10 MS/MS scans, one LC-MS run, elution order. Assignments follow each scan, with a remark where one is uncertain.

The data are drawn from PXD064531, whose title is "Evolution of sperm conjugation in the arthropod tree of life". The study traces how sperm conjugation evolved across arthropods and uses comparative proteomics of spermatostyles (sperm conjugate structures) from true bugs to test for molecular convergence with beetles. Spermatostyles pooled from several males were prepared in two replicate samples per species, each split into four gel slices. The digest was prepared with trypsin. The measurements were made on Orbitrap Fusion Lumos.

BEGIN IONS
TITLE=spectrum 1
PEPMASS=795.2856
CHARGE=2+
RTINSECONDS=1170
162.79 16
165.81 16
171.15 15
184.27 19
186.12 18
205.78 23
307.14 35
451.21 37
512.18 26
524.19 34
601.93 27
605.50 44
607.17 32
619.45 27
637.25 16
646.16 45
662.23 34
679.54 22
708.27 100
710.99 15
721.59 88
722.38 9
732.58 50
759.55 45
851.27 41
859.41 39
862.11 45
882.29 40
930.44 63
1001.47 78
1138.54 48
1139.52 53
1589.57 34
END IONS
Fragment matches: no assignments
Call: no reliable match

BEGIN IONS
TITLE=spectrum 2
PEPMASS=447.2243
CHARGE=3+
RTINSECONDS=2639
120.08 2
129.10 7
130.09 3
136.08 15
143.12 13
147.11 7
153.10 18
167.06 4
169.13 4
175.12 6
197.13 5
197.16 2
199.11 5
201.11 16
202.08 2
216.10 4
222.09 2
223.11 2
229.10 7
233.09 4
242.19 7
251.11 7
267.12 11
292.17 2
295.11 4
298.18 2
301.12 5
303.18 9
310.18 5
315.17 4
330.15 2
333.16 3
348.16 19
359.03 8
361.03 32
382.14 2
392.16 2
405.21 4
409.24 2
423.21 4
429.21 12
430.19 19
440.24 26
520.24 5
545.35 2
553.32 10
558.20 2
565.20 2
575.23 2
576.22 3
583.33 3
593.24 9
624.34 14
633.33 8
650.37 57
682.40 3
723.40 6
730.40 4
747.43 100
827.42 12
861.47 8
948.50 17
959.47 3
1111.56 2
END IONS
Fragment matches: no assignments
Call: no confident match

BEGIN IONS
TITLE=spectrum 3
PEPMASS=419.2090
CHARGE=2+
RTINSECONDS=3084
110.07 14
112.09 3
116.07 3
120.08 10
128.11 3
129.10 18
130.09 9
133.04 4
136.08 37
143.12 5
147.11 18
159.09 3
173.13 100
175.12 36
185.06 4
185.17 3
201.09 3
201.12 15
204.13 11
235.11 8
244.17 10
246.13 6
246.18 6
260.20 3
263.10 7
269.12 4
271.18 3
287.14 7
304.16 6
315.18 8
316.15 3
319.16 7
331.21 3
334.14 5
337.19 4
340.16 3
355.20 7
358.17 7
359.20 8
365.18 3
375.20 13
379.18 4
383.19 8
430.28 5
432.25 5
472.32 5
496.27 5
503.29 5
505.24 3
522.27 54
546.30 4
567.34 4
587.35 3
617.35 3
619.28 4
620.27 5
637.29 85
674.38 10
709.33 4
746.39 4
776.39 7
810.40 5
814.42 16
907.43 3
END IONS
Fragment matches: 175.12 = y1, 304.16 = y2, 375.20 = y3, 522.27 = y4, 637.29 = y5, 201.12 = b2, 316.15 = b3, 287.14 = y2-NH3, 358.17 = y3-NH3, 505.24 = y4-NH3, 619.28 = y5-H2O, 620.27 = y5-NH3, 173.13 = a2, 201.09 = int(AE), 235.11 = int(DF-CO), 263.10 = int(DF), 334.14 = int(DFA), 112.09 = immonium R-NH3, 120.08 = immonium F
Call: SLDFAER, probability 85%
Elemental formula: C36H56N10O13 | Bond coverage: 5 of 6 | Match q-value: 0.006 | Source protein: Uncharacterized protein (g.21255, A0A1B6EIY1) | Residues: 31-37

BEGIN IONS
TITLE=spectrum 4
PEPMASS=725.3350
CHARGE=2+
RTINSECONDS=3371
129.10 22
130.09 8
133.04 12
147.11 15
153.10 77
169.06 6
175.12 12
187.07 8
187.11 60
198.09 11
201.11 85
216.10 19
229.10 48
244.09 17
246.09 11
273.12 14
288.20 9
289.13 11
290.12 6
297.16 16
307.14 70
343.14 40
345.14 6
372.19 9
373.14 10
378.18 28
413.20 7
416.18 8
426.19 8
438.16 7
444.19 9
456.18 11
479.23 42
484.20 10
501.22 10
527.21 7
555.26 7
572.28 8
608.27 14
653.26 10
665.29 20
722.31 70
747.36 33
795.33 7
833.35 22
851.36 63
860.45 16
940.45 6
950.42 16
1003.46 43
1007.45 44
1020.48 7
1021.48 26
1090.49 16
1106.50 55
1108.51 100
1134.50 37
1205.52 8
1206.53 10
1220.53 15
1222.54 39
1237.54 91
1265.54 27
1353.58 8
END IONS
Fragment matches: 175.12 = y1, 288.20 = y2, 747.36 = y6, 860.45 = y7, 1020.48 = y8, 187.07 = b2, 244.09 = b3, 1003.46 = y8-NH3, 1090.49 = y9-NH3, 169.06 = b2-H2O, 216.10 = a3, 133.04 = immonium C(cam)
Call: EGGVSC[Carbamidomethyl]LSQDEIR, probability 90%
Elemental formula: C57H96N18O24S | Bond coverage: 7 of 12 | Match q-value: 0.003 | Source protein: Letm1 RBD domain-containing protein (g.10864, A0A1B6FDL0) | Residues: 272-284

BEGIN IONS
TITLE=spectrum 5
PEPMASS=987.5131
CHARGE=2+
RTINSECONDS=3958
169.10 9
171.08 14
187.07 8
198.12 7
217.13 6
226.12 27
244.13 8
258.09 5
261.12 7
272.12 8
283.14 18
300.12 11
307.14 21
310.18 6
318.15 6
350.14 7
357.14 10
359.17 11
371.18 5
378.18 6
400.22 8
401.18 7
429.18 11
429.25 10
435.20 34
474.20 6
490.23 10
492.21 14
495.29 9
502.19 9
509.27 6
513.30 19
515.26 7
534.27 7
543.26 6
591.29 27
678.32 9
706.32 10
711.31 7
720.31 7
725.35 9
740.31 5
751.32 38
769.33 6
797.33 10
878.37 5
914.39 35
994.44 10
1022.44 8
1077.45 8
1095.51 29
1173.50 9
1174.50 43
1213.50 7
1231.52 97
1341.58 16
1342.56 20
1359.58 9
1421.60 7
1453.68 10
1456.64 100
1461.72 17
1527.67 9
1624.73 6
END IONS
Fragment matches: no assignments
Call: unidentified

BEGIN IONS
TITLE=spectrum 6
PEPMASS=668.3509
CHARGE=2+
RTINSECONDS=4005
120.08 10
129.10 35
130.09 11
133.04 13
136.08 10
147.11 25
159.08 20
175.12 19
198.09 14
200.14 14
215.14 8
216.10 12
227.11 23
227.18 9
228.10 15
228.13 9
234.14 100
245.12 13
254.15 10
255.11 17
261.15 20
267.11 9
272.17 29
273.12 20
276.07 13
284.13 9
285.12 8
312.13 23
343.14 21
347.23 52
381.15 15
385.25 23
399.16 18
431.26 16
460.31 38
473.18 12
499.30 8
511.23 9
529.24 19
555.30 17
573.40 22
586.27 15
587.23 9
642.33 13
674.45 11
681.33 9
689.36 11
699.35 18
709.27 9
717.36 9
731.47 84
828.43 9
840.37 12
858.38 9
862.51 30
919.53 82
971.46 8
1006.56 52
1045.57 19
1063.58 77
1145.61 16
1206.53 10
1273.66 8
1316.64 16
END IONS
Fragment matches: no assignments
Call: no reliable match

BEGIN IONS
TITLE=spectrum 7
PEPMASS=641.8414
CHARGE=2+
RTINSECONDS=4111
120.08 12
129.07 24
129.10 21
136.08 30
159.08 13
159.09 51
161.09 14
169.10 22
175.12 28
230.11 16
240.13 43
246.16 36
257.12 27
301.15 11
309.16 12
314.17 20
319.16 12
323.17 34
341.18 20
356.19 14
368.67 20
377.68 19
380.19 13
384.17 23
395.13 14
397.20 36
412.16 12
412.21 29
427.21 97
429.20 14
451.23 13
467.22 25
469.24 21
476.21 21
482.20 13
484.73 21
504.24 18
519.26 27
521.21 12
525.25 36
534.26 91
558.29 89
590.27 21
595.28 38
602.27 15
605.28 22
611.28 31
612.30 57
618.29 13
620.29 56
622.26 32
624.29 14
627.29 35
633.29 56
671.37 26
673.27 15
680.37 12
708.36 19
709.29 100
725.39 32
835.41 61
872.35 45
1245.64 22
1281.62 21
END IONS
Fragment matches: no assignments
Call: no reliable match

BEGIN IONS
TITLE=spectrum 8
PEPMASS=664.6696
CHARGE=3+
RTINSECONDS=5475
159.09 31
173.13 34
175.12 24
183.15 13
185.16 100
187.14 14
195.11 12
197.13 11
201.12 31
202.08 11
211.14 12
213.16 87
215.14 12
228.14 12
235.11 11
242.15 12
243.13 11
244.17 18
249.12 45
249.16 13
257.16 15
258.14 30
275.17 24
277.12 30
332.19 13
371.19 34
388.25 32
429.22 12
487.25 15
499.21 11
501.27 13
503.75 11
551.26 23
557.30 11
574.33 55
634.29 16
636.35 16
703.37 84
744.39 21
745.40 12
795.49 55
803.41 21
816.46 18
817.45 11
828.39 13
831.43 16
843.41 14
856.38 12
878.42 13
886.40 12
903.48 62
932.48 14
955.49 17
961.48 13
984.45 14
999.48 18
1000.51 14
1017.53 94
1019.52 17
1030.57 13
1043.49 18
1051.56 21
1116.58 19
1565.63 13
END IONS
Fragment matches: no assignments
Call: not identified

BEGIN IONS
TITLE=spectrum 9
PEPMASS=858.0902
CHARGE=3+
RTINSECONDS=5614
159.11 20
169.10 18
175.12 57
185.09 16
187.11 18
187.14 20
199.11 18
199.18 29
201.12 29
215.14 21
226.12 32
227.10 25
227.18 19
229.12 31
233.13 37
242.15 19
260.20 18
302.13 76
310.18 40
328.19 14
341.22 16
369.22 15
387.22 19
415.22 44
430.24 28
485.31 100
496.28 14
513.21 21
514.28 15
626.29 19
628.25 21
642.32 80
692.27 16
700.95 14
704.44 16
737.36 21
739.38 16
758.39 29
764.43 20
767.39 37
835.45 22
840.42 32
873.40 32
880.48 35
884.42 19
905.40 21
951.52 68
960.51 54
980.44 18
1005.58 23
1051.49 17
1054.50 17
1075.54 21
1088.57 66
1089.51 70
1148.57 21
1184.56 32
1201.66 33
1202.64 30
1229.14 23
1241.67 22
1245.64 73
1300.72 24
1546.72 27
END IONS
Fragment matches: no assignments
Call: unknown

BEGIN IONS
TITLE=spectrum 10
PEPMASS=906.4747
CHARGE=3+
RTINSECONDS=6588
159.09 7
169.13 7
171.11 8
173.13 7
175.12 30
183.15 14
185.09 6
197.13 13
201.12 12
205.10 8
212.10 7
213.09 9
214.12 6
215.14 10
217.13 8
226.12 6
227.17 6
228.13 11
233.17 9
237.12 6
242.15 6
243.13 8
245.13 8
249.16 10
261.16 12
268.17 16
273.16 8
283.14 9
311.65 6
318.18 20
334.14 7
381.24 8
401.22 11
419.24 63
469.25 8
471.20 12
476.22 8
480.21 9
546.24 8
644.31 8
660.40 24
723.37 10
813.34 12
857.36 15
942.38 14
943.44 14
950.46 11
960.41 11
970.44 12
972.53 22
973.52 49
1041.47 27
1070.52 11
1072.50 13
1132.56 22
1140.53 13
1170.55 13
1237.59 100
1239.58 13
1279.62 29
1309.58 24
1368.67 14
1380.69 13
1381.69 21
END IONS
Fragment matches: no assignments
Call: no peptide assigned